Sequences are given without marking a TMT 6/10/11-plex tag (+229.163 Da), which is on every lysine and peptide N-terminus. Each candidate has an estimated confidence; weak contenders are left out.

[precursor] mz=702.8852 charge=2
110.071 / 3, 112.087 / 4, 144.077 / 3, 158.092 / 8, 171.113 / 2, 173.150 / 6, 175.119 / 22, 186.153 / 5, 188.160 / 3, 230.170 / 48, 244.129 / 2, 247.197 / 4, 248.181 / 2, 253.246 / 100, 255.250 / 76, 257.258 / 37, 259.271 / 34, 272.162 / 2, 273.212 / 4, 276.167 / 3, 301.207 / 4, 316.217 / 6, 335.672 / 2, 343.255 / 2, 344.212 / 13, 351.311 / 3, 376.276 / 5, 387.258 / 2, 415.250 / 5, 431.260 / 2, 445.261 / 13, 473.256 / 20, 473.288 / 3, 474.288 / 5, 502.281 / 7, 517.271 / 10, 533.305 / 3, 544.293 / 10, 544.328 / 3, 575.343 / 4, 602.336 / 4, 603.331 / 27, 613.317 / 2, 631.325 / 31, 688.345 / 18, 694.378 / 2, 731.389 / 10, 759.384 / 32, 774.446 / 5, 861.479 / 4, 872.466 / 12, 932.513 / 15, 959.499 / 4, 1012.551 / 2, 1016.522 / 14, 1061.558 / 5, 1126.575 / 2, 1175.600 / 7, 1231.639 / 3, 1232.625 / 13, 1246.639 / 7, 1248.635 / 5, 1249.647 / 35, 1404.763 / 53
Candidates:
1) NEASGALSGLTR, confident
Modified residues: only the fixed ones; Elemental formula: C55[13C]4H102N17[15N]O21; Theoretical neutral mass: 1403.7571 Da; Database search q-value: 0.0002; Protein: threonine--tRNA ligase (KIW84_023212, A0A9D5B665); Position in protein: 436-447; Protein's organism: Pisum sativum; Observed mass: 1403.756 Da; Order taken from the database: none
What each peak is:
* 175.12 = y1
* 276.17 = y2
* 533.31 = y5
* 774.45 = y8
* 861.48 = y9
* 932.51 = y10
* 1061.56 = y11
* 344.21 = b1
* 473.26 = b2
* 544.29 = b3
* 631.33 = b4
* 688.35 = b5
* 759.38 = b6
* 872.47 = b7
* 959.50 = b8
* 1016.52 = b9
* 158.09 = y1-17
* 613.32 = b4-18
* 316.22 = a1
* 445.26 = a2
* 603.33 = a4
* 731.39 = a6
* 694.38 = precursor-17(2+)
* 1404.76 = precursor
* 272.16 = internal ALS
* 112.09 = imm R-17
* 230.17 = tag ion

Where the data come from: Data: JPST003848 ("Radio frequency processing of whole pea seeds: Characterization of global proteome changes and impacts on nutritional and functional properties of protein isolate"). Organism: Lathyrus oleraceus subsp. oleraceus. Conditions of this sample: material: seed protein isolate. Protein cleavage by trypsin. Instrument: Q Exactive.